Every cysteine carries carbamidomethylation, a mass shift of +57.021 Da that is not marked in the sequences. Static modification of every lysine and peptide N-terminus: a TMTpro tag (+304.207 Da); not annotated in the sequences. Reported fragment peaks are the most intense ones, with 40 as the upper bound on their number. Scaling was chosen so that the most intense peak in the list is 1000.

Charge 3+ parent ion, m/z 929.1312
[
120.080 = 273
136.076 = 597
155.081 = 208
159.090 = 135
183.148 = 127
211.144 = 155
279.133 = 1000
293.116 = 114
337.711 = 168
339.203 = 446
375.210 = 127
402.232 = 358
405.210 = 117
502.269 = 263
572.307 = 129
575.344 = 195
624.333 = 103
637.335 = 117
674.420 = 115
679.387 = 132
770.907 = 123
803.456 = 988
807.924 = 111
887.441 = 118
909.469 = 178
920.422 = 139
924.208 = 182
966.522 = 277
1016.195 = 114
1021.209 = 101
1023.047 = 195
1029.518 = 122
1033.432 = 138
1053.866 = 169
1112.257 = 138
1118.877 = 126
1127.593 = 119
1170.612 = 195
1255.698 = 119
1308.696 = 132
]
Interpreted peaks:
mz,ion
279.133,y2+ +PY
575.344,b3+ +VGN
674.420,b4+ +V
803.456,b5+ +E
966.522,b6+ +Y
1170.612,b8+ +FG
155.081,int(PG)
183.148,int(PL-CO)
211.144,int(PL)
339.203,int(PLQ)
405.210,int(LQY)
502.269,int(PLQY)
120.080,imm. F
136.076,imm. Y
Candidate: VGNVEYFGLGNSPGFPLQYYPY, 0.90
Formula: C128[13C]7H186N26[15N]2O36 | Monoisotopic mass: 2784.3760 Da | Mass error: -1.5 ppm | Matched intensity: 57% | Cleavages seen: 6 of 21 | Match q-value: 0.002 | Protein: Sodium/potassium-transporting ATPase subunit beta-1 (ATP1B1, P05026) | Location: 224-245 | Taxon: Homo sapiens | Measured neutral mass: 2784.372 Da | Order taken from the database: V1-N3, F7-G8, L9-Y20, P21-Y22

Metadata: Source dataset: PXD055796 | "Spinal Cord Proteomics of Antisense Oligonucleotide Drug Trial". Source organism: Homo sapiens. Conditions of this sample: run type: fraction series; material: spinal cord tissue; extract: high-pH reversed-phase peptide fraction; fraction: 23. enzyme=trypsin. The spectra come from Orbitrap Astral, and fragmentation was by HCD.